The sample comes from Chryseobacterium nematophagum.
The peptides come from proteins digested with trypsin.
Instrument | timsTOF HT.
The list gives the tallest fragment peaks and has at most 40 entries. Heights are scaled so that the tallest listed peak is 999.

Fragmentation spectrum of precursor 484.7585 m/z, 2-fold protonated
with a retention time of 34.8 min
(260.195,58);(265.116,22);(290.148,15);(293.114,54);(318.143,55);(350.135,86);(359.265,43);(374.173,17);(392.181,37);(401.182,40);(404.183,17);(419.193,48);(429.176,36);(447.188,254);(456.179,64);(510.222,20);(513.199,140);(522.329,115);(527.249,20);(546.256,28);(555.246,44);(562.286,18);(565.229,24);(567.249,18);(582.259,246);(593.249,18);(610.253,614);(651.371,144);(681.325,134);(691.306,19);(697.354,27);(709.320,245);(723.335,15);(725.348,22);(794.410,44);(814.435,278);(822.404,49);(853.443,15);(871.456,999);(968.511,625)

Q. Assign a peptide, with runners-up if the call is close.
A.
1. PGYEYVIK - fairly high, 85%
2. PGYEYVLK - very low, 10%
Mass alone cannot separate the I and L versions.

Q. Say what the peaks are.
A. 260.195 = y2, 265.116 = int YE-28, 290.148 = a3, 293.114 = int YE, 318.143 = b3, 350.135 = int GYE, 359.265 = y3, 374.173 = int EYV-18, 392.181 = int EYV, 419.193 = a4, 429.176 = b4-18, 447.188 = b4, 456.179 = int YEY, 513.199 = int GYEY, 522.329 = y4, 555.246 = int YEYV, 582.259 = a5, 610.253 = b5, 651.371 = y5, 681.325 = a6, 691.306 = b6-18, 709.320 = b6, 794.410 = a7, 814.435 = y6, 822.404 = b7, 853.443 = y7-18, 871.456 = y7, 968.511 = parent

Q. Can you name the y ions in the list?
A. y2, y3, y4, y5, y6 and y7.

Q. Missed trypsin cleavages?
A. Zero missed sites.

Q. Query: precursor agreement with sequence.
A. Compared with the calculated m/z (484.7580), the error amounts to +1.0 ppm.

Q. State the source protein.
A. DUF4377 domain-containing protein (D1631_14440, A0A3M7TIW4), residues 100 to 107 (not unique: other genes encoding it, 2).